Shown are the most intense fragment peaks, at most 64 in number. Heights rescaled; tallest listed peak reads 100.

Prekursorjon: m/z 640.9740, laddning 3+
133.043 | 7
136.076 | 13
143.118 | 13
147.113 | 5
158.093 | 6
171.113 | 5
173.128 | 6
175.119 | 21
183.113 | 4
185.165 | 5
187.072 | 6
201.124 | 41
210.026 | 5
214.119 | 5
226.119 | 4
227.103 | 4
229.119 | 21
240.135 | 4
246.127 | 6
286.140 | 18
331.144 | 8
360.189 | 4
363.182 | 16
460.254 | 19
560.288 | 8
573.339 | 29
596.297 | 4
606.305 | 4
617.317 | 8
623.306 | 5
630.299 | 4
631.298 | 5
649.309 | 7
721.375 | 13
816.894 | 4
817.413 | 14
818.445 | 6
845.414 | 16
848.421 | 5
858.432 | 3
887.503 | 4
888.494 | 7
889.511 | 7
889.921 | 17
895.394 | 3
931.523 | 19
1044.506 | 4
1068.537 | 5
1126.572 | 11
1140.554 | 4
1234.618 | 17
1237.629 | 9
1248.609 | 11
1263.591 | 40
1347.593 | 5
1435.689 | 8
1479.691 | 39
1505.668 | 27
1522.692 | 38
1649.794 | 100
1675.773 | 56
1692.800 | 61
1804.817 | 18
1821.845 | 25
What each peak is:
- 175.12: y1
- 363.18: y3
- 649.31: y5
- 1522.69: y13
- 1692.80: y15
- 1821.85: y16
- 229.12: b2
- 286.14: b3
- 158.09: y1-NH3
- 631.30: y5-H2O
- 1347.59: y11-NH3
- 1505.67: y13-NH3
- 1675.77: y15-NH3
- 1804.82: y16-NH3
- 1140.55: b11-NH3
- 201.12: a2
- 143.12: GI-CO internal
- 171.11: GI internal
- 187.07: EG internal
Shortlist:
#1 VEGISALRDESDK(+43.01)DGMR (medium)

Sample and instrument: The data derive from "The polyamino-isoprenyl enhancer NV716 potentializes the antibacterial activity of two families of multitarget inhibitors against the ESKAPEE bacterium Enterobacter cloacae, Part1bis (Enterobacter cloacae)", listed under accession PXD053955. In terms of species, the sample is from Enterobacter cloacae. Proteolytic enzyme: trypsin. Source instrument: Q Exactive Plus. Processing: isotope clusters collapsed and converted to charge 1; other peaks left as measured.